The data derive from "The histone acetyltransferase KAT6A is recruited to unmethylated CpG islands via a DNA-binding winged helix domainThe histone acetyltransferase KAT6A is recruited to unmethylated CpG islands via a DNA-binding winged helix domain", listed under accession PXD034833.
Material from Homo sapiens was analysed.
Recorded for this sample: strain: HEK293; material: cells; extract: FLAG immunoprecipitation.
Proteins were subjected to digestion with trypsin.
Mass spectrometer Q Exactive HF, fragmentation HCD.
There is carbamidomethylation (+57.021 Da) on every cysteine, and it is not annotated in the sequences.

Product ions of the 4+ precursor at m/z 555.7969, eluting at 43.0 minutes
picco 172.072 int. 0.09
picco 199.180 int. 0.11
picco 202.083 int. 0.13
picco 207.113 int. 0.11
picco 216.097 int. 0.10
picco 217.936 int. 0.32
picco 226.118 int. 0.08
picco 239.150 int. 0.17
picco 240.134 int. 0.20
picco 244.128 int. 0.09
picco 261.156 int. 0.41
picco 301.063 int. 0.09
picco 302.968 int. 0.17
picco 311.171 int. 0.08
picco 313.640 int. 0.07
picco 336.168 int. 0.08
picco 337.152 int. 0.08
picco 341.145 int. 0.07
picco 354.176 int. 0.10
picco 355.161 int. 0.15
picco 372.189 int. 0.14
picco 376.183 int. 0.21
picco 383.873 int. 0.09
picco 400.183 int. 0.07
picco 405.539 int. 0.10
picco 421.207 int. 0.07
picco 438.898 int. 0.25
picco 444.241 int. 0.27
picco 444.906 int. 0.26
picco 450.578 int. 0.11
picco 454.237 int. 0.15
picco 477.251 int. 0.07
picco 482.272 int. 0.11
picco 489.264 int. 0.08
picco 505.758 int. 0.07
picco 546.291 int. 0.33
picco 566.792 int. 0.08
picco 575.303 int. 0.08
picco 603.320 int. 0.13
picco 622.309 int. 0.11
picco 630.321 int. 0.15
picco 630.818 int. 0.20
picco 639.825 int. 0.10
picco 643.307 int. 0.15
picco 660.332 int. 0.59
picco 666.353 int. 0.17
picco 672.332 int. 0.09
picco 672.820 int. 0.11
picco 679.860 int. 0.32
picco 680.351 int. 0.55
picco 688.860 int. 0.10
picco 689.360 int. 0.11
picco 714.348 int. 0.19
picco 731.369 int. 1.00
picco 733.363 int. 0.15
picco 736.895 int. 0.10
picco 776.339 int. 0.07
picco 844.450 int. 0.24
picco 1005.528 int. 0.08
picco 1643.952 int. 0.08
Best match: QKDVKDGKYSQVLANGLDNK (confidence 0.90)
Mods: none
Molecular formula: C95H158N28O33
Calculated monoisotopic mass: 2219.1546 Da
Error: +1.7 ppm
Cleavages seen: 9 of 19
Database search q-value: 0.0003
Order not fixed by the main ion series: Q1-D3, V4-S10, Q11-V12, N19-K20
Ions assigned:
- y7, 731.369
- y6, 660.332
- b12-NH3^2, 680.351
- y2, 261.156
- y5, 546.291
- b12-H2O^2, 679.860
- y8, 844.450
- y3, 376.183
- b2-NH3, 240.134
- b11-NH3^2, 630.818
- y7-NH3, 714.348
- b2-H2O, 239.150
- b11-H2O^2, 630.321
- b3-NH3, 355.161
- y6-NH3, 643.307
- b4-NH3, 454.237
- b3, 372.189
- b12^2 iso1, 689.360
- b3-H2O, 354.176
- b12^2, 688.860
- internal SQ, 216.097
- b13-NH3^2, 736.895
- y2-NH3, 244.128
- internal NG, 172.072
- b10^3, 383.873
- y4, 489.264
- b10^2, 575.303
- b10-NH3^2, 566.792
- internal NGLD, 400.183